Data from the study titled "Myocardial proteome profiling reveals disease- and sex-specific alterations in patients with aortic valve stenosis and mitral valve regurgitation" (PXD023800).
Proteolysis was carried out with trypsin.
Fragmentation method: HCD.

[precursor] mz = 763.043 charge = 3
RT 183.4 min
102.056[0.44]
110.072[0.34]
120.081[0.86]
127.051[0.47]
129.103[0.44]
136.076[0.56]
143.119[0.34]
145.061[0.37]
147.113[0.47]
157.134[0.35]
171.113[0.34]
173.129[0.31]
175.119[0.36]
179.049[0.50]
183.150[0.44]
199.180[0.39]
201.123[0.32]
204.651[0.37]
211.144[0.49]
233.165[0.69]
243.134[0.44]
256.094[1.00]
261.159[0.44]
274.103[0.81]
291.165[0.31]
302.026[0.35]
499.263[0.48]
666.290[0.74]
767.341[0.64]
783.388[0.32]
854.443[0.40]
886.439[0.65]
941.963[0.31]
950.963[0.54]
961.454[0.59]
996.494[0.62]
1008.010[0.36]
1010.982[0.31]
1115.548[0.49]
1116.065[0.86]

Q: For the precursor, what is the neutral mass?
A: 2286.107 Da, obtained as 3 × (m/z − 1.00728).

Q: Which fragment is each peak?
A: 147.113 -> y1 +K, 291.165 -> y3 +SG, 499.263 -> y5 +AH, 783.388 -> y7 +FH, 996.494 -> y9 +NV, 886.439 -> y16++, 950.963 -> y17++ +E, 1115.548 -> y20++ +SEL, 145.061 -> b2 +GS, 274.103 -> b3 +E, 129.103 -> y1-H2O, 854.443 -> y16-CH4SO++, 941.963 -> y17-H2O++, 127.051 -> b2-H2O, 256.094 -> b3-H2O, 243.134 -> internal EL, 102.056 -> imm(E), 110.072 -> imm(H), 120.081 -> imm(F)

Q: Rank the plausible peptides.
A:
  GSELETAM(ox)ETLINVFHAHSGK (0.99)

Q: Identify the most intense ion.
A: mz=256.094; ion=b3-H2O; description=the first 3 residues (GSE), charge 1+ after loss of water

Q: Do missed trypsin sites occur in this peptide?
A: No site was missed.

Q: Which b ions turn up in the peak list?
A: b2 and b3.

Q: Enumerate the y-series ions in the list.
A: y1, y3, y5, y7, y9, y16, y17 and y20.